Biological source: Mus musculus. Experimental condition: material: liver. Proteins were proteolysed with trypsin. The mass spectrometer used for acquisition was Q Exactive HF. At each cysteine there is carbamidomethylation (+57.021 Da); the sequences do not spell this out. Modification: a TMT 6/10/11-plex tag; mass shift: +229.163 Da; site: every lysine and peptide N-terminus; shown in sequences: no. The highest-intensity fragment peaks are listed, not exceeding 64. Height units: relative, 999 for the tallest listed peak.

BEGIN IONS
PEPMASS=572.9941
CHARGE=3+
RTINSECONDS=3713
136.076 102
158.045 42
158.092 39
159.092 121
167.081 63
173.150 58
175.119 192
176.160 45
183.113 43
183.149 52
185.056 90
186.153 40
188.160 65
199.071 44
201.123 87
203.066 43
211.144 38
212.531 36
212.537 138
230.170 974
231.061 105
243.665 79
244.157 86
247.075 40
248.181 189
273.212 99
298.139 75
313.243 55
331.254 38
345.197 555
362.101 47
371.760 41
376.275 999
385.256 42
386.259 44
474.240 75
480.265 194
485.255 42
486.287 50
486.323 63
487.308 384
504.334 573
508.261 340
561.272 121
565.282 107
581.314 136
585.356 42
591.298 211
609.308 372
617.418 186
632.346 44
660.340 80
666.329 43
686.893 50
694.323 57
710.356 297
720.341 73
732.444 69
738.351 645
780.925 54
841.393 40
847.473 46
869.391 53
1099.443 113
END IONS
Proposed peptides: {"DESVWEKPLR": "90%"}
Formula: C72[13C]8H127N17[15N]2O22; Theoretical neutral mass: 1715.9612 Da; Backbone bonds with an ion: 7 of 9; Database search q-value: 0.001; From protein: Cytochrome P450 2D9 (Cyp2d9, P11714); Protein's organism: Mus musculus; Measured neutral mass: 1715.960 Da
Annotation: cleaved tag 230.170 | b1 345.197 | y1 175.119 | immonium W 159.092 | b3 561.272 | b4 660.340 | b2 474.240 | y9++ 686.893 | a4 632.346 | y3 385.256 | y4++ 371.760 | y1-NH3 158.092